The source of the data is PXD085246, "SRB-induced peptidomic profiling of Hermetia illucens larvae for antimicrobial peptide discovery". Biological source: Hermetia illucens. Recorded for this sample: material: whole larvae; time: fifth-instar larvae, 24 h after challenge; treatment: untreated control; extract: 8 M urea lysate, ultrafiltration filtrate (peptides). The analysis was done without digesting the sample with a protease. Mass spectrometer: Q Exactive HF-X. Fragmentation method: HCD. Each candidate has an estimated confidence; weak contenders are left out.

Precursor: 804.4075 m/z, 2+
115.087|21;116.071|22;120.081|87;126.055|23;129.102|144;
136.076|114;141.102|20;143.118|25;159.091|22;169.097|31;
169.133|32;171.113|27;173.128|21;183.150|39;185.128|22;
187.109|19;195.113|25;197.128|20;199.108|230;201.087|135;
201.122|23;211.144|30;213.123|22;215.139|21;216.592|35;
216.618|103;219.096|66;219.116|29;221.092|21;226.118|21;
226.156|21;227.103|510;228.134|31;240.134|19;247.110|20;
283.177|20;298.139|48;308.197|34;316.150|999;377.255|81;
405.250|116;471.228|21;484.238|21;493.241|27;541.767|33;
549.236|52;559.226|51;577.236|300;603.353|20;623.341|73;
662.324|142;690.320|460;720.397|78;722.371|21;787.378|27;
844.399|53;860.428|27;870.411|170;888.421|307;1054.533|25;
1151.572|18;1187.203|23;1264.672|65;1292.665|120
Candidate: (pyro)-QPSGSHIPTPPPIPEA, 0.50 or (pyro)-QPSGSHLPTPPPIPEA, 0.50
Leucine and isoleucine cannot be told apart here.
Measured neutral mass: 1606.800 Da
Ion assignments, taking the likeliest candidate: 219.10 [y2]; 316.15 [y3]; 623.34 [y6]; 720.40 [y7]; 577.24 [b6]; 690.32 [b7]; 787.38 [b8]; 888.42 [b9]; 493.24 [b10++]; 541.77 [b11++]; 1292.67 [b13]; 201.09 [y2-H2O]; 298.14 [y3-H2O]; 559.23 [b6-H2O]; 870.41 [b9-H2O]; 484.24 [b10-H2O++]; 662.32 [a7]; 860.43 [a9]; 1264.67 [a13]; 171.11 [int. PT-CO]; 183.15 [int. IP-CO]; 195.11 [int. PP]; 199.11 [int. PT]; 211.14 [int. IP]; 227.10 [int. PE]; 308.20 [int. PPI]; 405.25 [int. PPPI]; 603.35 [int. PTPPPI]